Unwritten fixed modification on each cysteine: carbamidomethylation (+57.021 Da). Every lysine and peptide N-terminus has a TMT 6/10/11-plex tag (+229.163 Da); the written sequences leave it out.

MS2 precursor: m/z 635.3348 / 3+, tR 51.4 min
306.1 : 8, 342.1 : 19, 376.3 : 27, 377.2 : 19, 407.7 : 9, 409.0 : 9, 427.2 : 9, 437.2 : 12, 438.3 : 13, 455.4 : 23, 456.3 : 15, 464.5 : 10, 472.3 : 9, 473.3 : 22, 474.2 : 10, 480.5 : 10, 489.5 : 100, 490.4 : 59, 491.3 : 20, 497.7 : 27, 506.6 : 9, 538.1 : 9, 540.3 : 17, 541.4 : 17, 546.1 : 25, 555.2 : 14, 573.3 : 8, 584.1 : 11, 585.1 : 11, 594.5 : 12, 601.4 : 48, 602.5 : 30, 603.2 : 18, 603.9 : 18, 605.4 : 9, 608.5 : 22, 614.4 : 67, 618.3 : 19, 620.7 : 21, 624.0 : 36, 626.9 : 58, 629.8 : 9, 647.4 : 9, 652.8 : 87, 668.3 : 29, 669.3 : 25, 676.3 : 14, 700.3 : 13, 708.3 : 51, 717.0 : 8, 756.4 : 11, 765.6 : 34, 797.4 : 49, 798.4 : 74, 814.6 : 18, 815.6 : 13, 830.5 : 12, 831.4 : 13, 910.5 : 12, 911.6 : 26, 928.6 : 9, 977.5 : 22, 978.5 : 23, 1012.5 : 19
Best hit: unassigned
Precursor neutral mass: 1902.983 Da

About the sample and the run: Species of origin: Homo sapiens. Conditions of this sample: run type: fraction series; strain: Jurkat; material: cells; health: T-cell acute lymphoblastic leukemia cell line; time: 4 hours; tmt channels: vehicle (DMSO) x3, ALV1 1 µM, ALV2 1 µM; fraction: 15. Digested with trypsin. Fragment spectra were generated by CID and measured on Orbitrap Fusion Lumos. MS2 resolution: low (0.5 m/z tolerance).